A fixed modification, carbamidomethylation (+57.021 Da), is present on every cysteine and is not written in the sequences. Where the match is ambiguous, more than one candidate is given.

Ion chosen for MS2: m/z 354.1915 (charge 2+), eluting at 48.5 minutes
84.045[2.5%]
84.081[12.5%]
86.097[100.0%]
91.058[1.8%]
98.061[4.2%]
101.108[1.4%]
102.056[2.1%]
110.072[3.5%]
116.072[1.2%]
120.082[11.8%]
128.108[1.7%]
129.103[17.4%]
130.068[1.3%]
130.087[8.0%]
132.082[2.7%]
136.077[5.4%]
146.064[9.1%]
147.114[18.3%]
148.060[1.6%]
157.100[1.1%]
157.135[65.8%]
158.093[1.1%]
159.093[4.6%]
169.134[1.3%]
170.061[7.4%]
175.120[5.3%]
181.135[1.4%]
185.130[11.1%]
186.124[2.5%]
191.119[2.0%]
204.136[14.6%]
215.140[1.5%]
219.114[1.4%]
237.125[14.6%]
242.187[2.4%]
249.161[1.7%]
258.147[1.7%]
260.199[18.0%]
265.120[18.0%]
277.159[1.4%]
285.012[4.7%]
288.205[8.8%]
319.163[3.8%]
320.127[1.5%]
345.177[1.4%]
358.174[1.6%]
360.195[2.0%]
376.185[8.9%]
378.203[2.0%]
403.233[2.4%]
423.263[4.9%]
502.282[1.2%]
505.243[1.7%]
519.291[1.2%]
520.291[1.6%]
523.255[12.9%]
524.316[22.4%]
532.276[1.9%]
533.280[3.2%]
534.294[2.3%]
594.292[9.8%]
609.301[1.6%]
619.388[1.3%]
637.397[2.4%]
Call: LAFGDGK - high, 99%
PTMs: none | Elemental formula: C32H50N8O10 | Error: +4.9 ppm | Bond coverage: 6 of 6 | Observed mass: 706.368 Da
Peak annotations: 86.097 (imm(L/I)), 157.135 (a2), 147.114 (y1), 129.103 (y1-H2O), 204.136 (y2), 523.255 (y5), 84.081 (imm(K-NH3)), 120.082 (imm(F)), 185.130 (b2), 594.292 (y6), 376.185 (y4), 130.087 (y1-NH3), 319.163 (y3), 186.124 (y2-H2O), 191.119 (internal-AF-CO), 505.243 (y5-H2O), 358.174 (y4-H2O), 320.127 (internal-FGD), 101.108 (imm(K)), 219.114 (internal-AF)

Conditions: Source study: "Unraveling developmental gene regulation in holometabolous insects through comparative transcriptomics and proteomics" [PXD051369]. This sample is of Bombyx mori origin. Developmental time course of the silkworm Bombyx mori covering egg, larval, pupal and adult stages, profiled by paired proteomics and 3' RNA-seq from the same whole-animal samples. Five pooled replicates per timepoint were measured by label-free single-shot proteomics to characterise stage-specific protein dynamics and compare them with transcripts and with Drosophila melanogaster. Recorded for this sample: material: whole animal; time: egg, freshly laid (white); stage: egg. The digesting enzyme was trypsin. MS2 spectra: HCD, acquired on Orbitrap Exploris 480.